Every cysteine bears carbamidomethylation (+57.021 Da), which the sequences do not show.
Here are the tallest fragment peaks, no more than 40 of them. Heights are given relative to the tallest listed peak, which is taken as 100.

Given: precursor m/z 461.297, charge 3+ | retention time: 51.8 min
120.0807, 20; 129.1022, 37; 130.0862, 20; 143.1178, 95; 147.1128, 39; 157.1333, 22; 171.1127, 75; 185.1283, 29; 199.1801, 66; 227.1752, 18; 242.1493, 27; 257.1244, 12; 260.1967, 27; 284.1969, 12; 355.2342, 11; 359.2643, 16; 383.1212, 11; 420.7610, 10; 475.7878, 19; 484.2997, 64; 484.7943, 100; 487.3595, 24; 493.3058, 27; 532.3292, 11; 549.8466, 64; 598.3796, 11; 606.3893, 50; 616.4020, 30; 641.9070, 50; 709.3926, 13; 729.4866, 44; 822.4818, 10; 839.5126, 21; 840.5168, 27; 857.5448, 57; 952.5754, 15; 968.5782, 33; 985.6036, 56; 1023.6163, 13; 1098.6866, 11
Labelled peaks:
y1	147.1128
y2	260.1967
y3	359.2643
y4	487.3595
y5	616.4020
y6	729.4866
y7	857.5448
y8	985.6036
y8²⁺	493.3058
y9	1098.6866
y9²⁺	549.8466
y10²⁺	606.3893
y11²⁺	641.9070
b2	171.1127
b3	284.1969
b9	1023.6163
y1-H2O	129.1022
y1-NH3	130.0862
y7-NH3	840.5168
y7-NH3²⁺	420.7610
y8-NH3	968.5782
y8-H2O²⁺	484.2997
y8-NH3²⁺	484.7943
a2	143.1178
int. AL-CO	157.1333
int. AL	185.1283
int. LI-CO	199.1801
int. LI	227.1752
int. IQ	242.1493
int. QQ	257.1244
int. LIQ	355.2342
Match: VALIQQLEKVLK
Confidence: secure, 99%
PTMs: none | Molecular formula: C64H116N16O17 | Calculated monoisotopic mass: 1380.8704 Da

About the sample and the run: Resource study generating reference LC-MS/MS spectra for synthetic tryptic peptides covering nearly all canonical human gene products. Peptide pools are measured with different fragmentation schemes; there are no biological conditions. Note that fragmentation was by HCD. Material: synthetic peptides.